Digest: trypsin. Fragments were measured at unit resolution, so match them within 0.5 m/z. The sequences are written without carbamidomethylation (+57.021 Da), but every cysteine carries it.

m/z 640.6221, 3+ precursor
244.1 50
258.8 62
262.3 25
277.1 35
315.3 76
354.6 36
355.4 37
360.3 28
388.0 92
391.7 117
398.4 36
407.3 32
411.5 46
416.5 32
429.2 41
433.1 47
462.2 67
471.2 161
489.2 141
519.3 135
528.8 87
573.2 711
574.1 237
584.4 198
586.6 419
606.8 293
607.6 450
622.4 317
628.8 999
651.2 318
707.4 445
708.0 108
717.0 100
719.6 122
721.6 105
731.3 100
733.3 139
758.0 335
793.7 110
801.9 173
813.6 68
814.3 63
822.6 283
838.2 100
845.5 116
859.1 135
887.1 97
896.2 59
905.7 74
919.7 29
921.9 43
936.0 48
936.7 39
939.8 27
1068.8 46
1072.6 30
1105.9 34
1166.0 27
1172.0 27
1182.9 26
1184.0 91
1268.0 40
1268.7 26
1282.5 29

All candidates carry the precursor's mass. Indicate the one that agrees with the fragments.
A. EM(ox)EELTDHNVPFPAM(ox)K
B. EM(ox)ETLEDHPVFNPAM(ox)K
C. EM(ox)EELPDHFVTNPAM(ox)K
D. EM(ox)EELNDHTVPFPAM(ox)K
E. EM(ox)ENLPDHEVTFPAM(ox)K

B, sequence EM(ox)ETLEDHPVFNPAM(ox)K. Ion types: b and y; matched: 12 for A, 14 for B, 9 for C, 8 for D and 9 for E.

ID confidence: 0.98
Assignments:
y4: 462.2
y8: 919.7
y9++: 528.8
y10++: 586.6
y11++: 651.2
y12++: 707.4
y13++: 758.0
y15++: 896.2
b2: 277.1
b3-H2O: 388.0
b4-H2O: 489.2
b6-H2O: 731.3
y7 or y14++: 822.6
y15-H2O++ or b15++: 887.1